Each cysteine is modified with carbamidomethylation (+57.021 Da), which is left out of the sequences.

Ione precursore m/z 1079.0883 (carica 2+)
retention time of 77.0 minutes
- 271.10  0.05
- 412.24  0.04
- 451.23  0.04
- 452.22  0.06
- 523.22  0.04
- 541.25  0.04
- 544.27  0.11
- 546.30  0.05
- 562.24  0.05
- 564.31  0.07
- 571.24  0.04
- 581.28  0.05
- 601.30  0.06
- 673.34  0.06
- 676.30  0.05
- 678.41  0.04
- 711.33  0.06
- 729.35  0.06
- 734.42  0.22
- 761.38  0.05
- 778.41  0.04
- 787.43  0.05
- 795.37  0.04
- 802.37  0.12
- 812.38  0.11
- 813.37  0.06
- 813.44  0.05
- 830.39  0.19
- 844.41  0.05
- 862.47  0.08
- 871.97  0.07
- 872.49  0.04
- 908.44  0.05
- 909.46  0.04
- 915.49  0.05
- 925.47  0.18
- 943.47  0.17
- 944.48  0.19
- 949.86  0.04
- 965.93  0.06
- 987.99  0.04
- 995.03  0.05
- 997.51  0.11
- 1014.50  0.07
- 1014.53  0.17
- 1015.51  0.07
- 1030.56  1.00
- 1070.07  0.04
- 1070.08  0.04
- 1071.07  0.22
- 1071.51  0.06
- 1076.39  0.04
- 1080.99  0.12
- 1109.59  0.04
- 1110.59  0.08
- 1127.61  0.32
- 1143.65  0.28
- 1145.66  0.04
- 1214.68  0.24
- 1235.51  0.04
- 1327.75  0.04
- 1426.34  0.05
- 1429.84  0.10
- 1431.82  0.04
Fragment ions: 451.23: y3 +EFR, 564.31: y4 +I, 734.42: y6 +GL, 862.47: y7 +Q, 1030.56: y9 +PA, 1143.65: y10 +L, 1214.68: y11 +A, 1327.75: y12 +I, 544.27: b6, 601.30: b7 +G, 729.35: b8 +Q, 830.39: b9 +T, 943.47: b10 +I, 1014.53: b11 +A, 1127.61: b12 +L, 546.30: y4-H2O, 915.49: y8-H2O, 711.33: b8-H2O, 812.38: b9-H2O, 813.37: b9-NH3, 925.47: b10-H2O, 997.51: b11-NH3, 1109.59: b12-H2O, 1110.59: b12-NH3, 1070.08: precursor-H2O++, 944.48: b10 M+1
Leading candidate: GLGSTQGQTIALPAQGLIEFR
Conf.: 0.99
Alternative assignments: -
Monoisotopic mass: 2156.1590 Da | Precursor error: +1.4 ppm | Matched intensity: 65% | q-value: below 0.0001 | Source protein: Transcriptional activator protein Pur-alpha (PURA, Q00577) | Location: 179-199 | Taxon: Homo sapiens | Residues whose order the peaks leave open: G1-Q6, P13-A14, G16-L17, E19-R21

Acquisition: Source organism: Homo sapiens. Peptides were generated by digestion with trypsin. What were the spectra measured on? autoflex.